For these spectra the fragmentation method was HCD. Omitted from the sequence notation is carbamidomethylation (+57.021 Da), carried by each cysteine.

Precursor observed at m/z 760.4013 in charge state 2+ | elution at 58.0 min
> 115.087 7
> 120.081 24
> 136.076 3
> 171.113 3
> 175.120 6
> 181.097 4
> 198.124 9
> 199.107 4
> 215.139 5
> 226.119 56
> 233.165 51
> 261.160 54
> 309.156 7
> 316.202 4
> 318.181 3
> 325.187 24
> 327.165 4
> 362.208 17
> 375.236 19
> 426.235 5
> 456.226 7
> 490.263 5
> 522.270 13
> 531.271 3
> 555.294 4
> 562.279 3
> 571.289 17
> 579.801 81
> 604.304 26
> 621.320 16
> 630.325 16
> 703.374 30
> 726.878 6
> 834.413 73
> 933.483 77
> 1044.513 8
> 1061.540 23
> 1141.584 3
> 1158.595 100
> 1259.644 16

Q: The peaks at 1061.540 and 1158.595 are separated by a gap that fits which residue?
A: Gap of 97.055 observed, consistent with residue mass 97.053 for proline (P).

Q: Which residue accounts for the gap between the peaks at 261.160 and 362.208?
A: The peaks are 101.048 apart, matching threonine (T) with residue mass 101.048.

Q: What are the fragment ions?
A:
m/z 175.120: y1
m/z 375.236: y3
m/z 490.263: y4
m/z 604.304: y5
m/z 703.374: y6
m/z 834.413: y7
m/z 933.483: y8
m/z 1061.540: y9
m/z 531.271: y9(2+)
m/z 1158.595: y10
m/z 579.801: y10(2+)
m/z 1259.644: y11
m/z 630.325: y11(2+)
m/z 261.160: b2
m/z 362.208: b3
m/z 1044.513: y9-NH3
m/z 522.270: y9-H2O(2+)
m/z 571.289: y10-NH3(2+)
m/z 621.320: y11-H2O(2+)
m/z 233.165: a2
m/z 171.113: internal TP-CO
m/z 181.097: internal TP-H2O
m/z 198.124: internal PQ-CO
m/z 199.107: internal TP
m/z 215.139: internal LT
m/z 226.119: internal PQ
m/z 309.156: internal TPQ-H2O
m/z 325.187: internal PQV
m/z 327.165: internal TPQ
m/z 426.235: internal TPQV
m/z 456.226: internal PQVM
m/z 555.294: internal PQVMV
m/z 120.081: imm. F

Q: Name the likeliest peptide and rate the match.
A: FLTPQVMVNDLSR 99%

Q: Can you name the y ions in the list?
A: y1, y3, y4, y5, y6, y7, y8, y9, y10 and y11.

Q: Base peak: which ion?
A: m/z 1158.595 is labelled y10, which refers to the last 10 residues (PQVMVNDLSR), charge 1+.

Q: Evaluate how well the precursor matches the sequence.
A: We calculate m/z 760.4005, so the error is +1.1 ppm.